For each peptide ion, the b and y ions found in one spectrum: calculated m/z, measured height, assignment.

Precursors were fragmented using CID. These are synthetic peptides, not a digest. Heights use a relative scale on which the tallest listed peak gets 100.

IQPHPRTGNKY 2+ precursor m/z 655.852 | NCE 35
-----
* 535.281 -> 100 y9 2+;
* 1069.554 -> 29 y9;
* 835.442 -> 26 y7;
* 242.150 -> 8 b2;
* 565.315 -> 8 b10 2+;
* 476.262 -> 7 b4;
* 486.754 -> 4 y8 2+;
* 972.501 -> 2 y8;
* 582.288 -> 1 y5
-----

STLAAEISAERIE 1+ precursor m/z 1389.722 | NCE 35
-----
* 1129.585 -> 100 b11;
* 1242.669 -> 50 b12;
* 817.441 -> 44 y7;
* 1088.558 -> 9 y10;
* 417.246 -> 8 y3;
* 1201.642 -> 8 y11;
* 686.372 -> 5 b7;
* 704.357 -> 5 y6;
* 1017.521 -> 5 y9;
* 573.288 -> 3 b6;
* 617.325 -> 3 y5;
* 973.484 -> 3 b10;
* 546.288 -> 2 y4;
* 773.404 -> 2 b8;
* 844.441 -> 2 b9;
* 946.484 -> 2 y8;
* 1302.690 -> 2 y12
-----

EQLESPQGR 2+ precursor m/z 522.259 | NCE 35
-----
* 544.284 -> 100 y5;
* 457.252 -> 76 y4;
* 673.326 -> 27 y6;
* 457.738 -> 18 y8 2+;
* 786.410 -> 18 y7;
* 393.709 -> 14 y7 2+;
* 232.140 -> 10 y2;
* 500.235 -> 10 b4;
* 258.108 -> 6 b2;
* 371.193 -> 3 b3;
* 360.199 -> 2 y3;
* 587.267 -> 2 b5
-----

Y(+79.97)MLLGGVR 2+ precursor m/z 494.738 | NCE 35
-----
* 388.230 -> 100 y4;
* 614.398 -> 57 y6;
* 501.314 -> 52 y5;
* 601.246 -> 52 b4;
* 375.077 -> 48 b2;
* 814.357 -> 16 b7;
* 488.161 -> 14 b3;
* 331.209 -> 13 y3;
* 175.119 -> 12 y1;
* 658.267 -> 10 b5;
* 745.439 -> 9 y7;
* 274.187 -> 5 y2;
* 715.288 -> 5 b6;
* 373.223 -> 3 y7 2+;
* 251.161 -> 2 y5 2+
-----

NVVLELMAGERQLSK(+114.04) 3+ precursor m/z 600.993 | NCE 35
-----
* 794.430 -> 100 y13 2+;
* 744.896 -> 14 y12 2+;
* 745.432 -> 10 y5;
* 688.354 -> 5 y11 2+;
* 214.119 -> 4 b2;
* 313.187 -> 3 b3;
* 501.770 -> 2 y8 2+;
* 567.290 -> 2 y9 2+;
* 589.330 -> 2 y4;
* 261.156 -> 1 y1;
* 348.188 -> 1 y2;
* 466.251 -> 1 y7 2+;
* 623.832 -> 1 y10 2+;
* 770.911 -> 1 b14 2+
-----